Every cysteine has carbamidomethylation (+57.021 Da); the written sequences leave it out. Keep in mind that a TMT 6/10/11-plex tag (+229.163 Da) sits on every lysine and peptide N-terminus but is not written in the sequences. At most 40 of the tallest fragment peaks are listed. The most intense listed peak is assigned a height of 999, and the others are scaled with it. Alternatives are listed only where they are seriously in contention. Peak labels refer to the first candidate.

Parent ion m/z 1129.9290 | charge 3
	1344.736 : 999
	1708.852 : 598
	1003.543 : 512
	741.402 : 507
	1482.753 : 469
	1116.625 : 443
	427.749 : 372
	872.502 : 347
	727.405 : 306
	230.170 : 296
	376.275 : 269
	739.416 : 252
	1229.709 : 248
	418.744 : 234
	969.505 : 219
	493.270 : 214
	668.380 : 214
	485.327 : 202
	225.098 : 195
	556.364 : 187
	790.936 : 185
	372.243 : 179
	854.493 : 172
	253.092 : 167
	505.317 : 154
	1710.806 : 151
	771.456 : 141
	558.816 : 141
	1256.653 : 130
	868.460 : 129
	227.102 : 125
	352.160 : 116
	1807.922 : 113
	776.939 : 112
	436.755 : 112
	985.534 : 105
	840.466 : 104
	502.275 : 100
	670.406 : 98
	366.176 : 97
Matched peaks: 376.275 y1 | 505.317 y2 | 668.380 y3 | 739.416 y4 | 868.460 y5 | 969.505 y6 | 1256.653 y9 | 1482.753 y11 | 1708.852 y13 | 1807.922 y14 | 372.243 b2 | 485.327 b3 | 556.364 b4 | 670.406 b6 | 771.456 b7 | 872.502 b8 | 1003.543 b9 | 1116.625 b10 | 1229.709 b11 | 1344.736 b12 | 741.402 b13²⁺ | 790.936 b14²⁺ | 840.466 b15²⁺ | 854.493 b8-H2O | 985.534 b9-H2O | 225.098 int(DH-CO) | 227.102 int(PE) | 253.092 int(DH) | 352.160 int(DHV) | 366.176 int(IDH) | 230.170 whole tag
Possible identities:
1. AALAGGTTMIIDHVVPEPESSLTEAYEK, 99%
Precursor error: -1.0 ppm
Explained intensity: 82%
Taxon: Homo sapiens
Measured neutral mass: 3386.765 Da
Order taken from the database: A1-A2, P16-E17, P18-E19, S20-L22

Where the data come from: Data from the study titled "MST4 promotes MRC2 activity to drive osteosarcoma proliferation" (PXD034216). Species sampled: Homo sapiens. Sample conditions: strain: SaOS-2; material: osteosarcoma cells; tmt mix: MST4 overexpression and empty vector control, three replicates each. Enzyme used for proteolysis: trypsin. MS/MS on Orbitrap Fusion, fragmentation by HCD.